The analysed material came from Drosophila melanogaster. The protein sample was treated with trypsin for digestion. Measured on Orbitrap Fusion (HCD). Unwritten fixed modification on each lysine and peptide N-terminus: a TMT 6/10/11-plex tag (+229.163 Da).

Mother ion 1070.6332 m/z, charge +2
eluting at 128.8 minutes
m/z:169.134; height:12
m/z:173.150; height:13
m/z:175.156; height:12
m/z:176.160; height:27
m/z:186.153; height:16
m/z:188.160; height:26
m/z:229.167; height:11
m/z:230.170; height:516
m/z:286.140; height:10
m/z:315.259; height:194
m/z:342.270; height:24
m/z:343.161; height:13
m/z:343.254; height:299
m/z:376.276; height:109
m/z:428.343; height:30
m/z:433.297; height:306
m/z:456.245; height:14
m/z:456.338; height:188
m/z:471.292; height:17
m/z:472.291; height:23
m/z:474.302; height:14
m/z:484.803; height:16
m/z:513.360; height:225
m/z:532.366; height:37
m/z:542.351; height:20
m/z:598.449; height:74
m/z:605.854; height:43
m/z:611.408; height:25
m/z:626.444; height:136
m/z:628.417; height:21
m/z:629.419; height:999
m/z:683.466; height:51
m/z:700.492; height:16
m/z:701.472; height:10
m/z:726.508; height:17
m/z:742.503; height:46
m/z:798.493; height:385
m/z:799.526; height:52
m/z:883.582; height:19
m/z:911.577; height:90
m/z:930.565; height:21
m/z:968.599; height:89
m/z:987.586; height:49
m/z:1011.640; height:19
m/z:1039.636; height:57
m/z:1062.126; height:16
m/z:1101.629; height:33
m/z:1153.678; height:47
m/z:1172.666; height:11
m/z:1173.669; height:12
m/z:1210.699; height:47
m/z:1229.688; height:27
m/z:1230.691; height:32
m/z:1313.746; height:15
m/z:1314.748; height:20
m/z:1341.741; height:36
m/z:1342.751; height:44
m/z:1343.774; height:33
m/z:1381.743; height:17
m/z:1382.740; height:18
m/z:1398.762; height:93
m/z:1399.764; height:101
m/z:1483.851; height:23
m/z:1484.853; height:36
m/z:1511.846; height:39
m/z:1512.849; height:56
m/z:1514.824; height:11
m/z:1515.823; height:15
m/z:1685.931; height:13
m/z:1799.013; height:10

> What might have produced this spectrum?
ILGLGDLGANGMGIPVGK (confidence 99%)

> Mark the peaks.
ion	m/z
y1	376.28
y2	433.30
y3	532.37
y4	629.42
y5	742.50
y6	799.53
y7	930.57
y8	987.59
y9	1101.63
y10	1172.67
y11	1229.69
y14	1514.82
b1	343.25
b2	456.34
b3	513.36
b4	626.44
b5	683.47
b6	798.49
b7	911.58
b8	968.60
b9	1039.64
b10	1153.68
b11	1210.70
b12	1341.74
b13	1398.76
b14	1511.85
y4-H2O	611.41
b13-NH3	1381.74
a1	315.26
a2	428.34
a4	598.45
a7	883.58
a9	1011.64
a12	1313.75
a14	1483.85
parent-NH3++	1062.13
int(LGD)	286.14
int(GLGD)	343.16
tag ion	230.17
y10 isotope	1173.67
y11 isotope	1230.69
a12 isotope	1314.75
b12 isotope	1342.75
b13-NH3 isotope	1382.74
b13 isotope	1399.76
a14 isotope	1484.85
b14 isotope	1512.85
y14 isotope	1515.82